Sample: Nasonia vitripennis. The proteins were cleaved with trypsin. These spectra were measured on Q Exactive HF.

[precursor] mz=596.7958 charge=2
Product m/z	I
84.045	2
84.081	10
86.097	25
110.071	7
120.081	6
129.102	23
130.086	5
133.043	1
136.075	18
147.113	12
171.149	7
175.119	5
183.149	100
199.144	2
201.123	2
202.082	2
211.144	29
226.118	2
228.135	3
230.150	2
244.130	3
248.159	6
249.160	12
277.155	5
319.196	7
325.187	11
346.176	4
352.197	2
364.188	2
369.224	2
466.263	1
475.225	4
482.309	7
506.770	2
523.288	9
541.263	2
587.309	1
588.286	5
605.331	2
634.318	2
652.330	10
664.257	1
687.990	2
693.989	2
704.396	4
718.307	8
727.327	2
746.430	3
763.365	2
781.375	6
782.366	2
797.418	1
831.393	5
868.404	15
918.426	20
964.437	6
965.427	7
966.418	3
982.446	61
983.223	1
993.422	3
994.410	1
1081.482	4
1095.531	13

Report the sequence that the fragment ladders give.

The precursor ion (m/z 596.7958, charge 2+) has a neutral mass of 1191.577 Da.

y series | from C-terminus | start H2O + H+ (19.018):
y1 147.113: +128.095 = K
y2 248.159: +101.046 = T
y3 319.196: +71.037 = A
y4 466.263: +147.067 = F
y5 523.288: +57.025 = G
y6 652.330: +129.042 = E
y7 781.375: +129.045 = E
y8 868.404: +87.029 = S
y9 982.446: +114.042 = N
y10 1095.531: +113.085 = L/I
Taking the last y ion from MH+ leaves 97.05 = P

b series, N-terminal end first, starting from the mass of a proton (1.007):
b2 211.144: +210.137 = a mass that would fit L/I + P
b3 325.187: +114.043 = N
b5 541.263: +216.076 = a mass that would fit D + T, or E + S
b(n) 727.327: +186.064 = a mass that would fit W, or A + D, or E + G

The matched sequence, PINSEEGFATK, has a theoretical mass of 1191.577 Da. The masses do not tell L from I, so that choice is not read from the ladders.

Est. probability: 99%
Labelled peaks: 84.045: Imm-E-H2O, 84.081: Imm-K-NH3, 86.097: Imm-L/I, 120.081: Imm-F, 129.102: y1-H2O, 130.086: y1-NH3, 147.113: y1, 183.149: a2, 202.082: internal-NS, 211.144: b2, 228.135: internal-IN, 230.150: y2-H2O, 248.159: y2, 319.196: y3, 325.187: b3, 466.263: y4, 523.288: y5, 541.263: b5, 588.286: precursor-NH3 2+, 634.318: y6-H2O, 652.330: y6, 727.327: b7, 763.365: y7-H2O, 781.375: y7, 868.404: y8, 964.437: y9-H2O, 965.427: y9-NH3, 982.446: y9, 1095.531: y10
Likely also present: IYSINEGNER/2 at m/z 597.79, with 175.119: y1, 277.155: b2, 364.188: b3, 475.225: y4, 718.307: y6, 831.393: y7, 918.426: y8